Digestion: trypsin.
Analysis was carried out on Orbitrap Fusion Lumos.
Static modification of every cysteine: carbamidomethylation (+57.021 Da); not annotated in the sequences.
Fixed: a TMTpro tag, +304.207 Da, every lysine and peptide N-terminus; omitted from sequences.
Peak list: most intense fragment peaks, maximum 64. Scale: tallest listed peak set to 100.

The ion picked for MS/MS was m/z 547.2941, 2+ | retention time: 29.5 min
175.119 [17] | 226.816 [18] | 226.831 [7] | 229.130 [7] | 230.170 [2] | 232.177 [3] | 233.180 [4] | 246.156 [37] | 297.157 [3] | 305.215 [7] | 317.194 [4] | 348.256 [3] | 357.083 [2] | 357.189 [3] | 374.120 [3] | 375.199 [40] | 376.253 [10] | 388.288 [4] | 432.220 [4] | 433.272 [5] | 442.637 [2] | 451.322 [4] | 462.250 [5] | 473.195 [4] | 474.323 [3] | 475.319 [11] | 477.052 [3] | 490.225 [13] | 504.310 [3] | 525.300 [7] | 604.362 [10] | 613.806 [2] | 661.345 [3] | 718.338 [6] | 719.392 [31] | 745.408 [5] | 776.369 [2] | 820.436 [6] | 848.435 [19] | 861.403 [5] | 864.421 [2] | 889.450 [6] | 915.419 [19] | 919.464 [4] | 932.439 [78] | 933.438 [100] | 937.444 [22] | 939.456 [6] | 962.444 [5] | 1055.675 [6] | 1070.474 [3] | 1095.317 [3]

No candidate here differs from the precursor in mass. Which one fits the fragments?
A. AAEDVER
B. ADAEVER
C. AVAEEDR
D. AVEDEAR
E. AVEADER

Answer: D
Number of matched b and y ions: 4 for A, 4 for B, 5 for C, 11 for D and 7 for E.

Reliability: 0.99
Peak annotations: y1 = 175.119, y2-17 = 229.130, y2 = 246.156, cleaved tag = 305.215, a1 = 348.256, y3-18 = 357.189, int. EDE = 374.120, y3 = 375.199, b1 = 376.253, y4-17 = 473.195, b2 = 475.319, y4 = 490.225, b3 = 604.362, y6 = 718.338, b4 = 719.392, a5 = 820.436, b5 = 848.435, b6 = 919.464